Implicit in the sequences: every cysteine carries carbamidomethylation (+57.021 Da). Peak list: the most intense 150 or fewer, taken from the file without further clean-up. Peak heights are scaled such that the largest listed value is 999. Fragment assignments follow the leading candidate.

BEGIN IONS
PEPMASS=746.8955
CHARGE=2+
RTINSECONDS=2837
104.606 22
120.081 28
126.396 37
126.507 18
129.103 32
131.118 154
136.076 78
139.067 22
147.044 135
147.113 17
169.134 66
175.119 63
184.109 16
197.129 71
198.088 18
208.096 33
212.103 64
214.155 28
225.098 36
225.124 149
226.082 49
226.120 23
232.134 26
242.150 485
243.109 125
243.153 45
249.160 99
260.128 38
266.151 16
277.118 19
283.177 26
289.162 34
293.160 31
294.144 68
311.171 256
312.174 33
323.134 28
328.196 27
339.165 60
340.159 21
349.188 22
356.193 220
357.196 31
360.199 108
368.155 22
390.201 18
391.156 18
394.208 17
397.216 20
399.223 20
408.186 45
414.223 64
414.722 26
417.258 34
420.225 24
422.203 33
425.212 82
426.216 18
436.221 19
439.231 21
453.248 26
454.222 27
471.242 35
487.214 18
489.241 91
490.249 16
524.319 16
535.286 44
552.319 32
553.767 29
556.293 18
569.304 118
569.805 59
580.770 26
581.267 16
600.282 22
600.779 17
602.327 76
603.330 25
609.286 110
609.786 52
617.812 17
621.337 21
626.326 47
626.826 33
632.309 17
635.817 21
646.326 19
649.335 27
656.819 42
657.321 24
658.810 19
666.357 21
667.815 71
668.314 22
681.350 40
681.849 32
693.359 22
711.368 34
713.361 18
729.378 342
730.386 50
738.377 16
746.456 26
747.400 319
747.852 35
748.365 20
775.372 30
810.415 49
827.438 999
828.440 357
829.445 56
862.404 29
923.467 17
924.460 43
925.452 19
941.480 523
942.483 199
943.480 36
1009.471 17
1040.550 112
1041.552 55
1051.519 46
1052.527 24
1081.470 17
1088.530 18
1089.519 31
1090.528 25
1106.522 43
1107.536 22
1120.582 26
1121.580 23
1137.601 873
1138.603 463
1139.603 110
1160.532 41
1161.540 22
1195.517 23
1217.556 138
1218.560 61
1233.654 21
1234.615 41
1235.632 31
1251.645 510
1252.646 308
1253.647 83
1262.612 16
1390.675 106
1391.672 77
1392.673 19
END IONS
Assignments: y1 = 175.119; y2 = 289.162; y3 = 360.199; y4 = 489.241; y5 = 602.327; y7 = 827.438; y7 2+ = 414.223; y8 = 941.480; y8 2+ = 471.242; y9 = 1040.550; y10 = 1137.601; y10 2+ = 569.304; y11 = 1251.645; y11 2+ = 626.326; b2 = 242.150; b3 = 356.193; b4 = 453.248; b5 = 552.319; b6 = 666.357; y6-NH3 = 713.361; y7-NH3 = 810.415; y8-H2O = 923.467; y8-NH3 = 924.460; y10-NH3 = 1120.582; y11-NH3 = 1234.615; y11-NH3 2+ = 617.812; y12-H2O 2+ = 681.350; b2-NH3 = 225.124; b3-NH3 = 339.165; b4-NH3 = 436.221; b5-NH3 = 535.286; b6-NH3 = 649.335; a2 = 214.155; a3 = 328.196; a5 = 524.319; PV-CO internal = 169.134; NP-CO internal = 184.109; PV internal = 197.129; NP internal = 212.103; PQ internal = 226.120; QN internal = 243.109; NPV internal = 311.171; QNP internal = 340.159; NPVN internal = 425.212; QNPV internal = 439.231; b2 iso1 = 243.153; NPV internal iso1 = 312.174; b3 iso1 = 357.196; y7 2+ iso1 = 414.722; NPVN internal iso1 = 426.216; y4 iso1 = 490.249; y10 2+ iso1 = 569.805; y5 iso1 = 603.330; y11 2+ iso1 = 626.826; y12-H2O 2+ iso1 = 681.849; y7 iso1 = 828.440; y7 iso2 = 829.445; y8 iso1 = 942.483; y8 iso2 = 943.480; y9 iso1 = 1041.552; y10-NH3 iso1 = 1121.580; y10 iso1 = 1138.603; y10 iso2 = 1139.603; y11 iso1 = 1252.646; y11 iso2 = 1253.647
ID: IQNPVNPQLEANR (99%)
Modified residues: none
Formula: C63H105N21O21
Calculated monoisotopic mass: 1491.7794 Da
Error: -2.0 ppm
Matched intensity: 68%
Bond coverage: 10 of 12
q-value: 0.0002
Protein's organism: Segatella baroniae
Order taken from the database: I1-Q2, P7-Q8

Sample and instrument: The sample originates from Segatella baroniae B14. The sample was digested using trypsin. The measurements used Q Exactive HF as the mass spectrometer and HCD for fragmentation.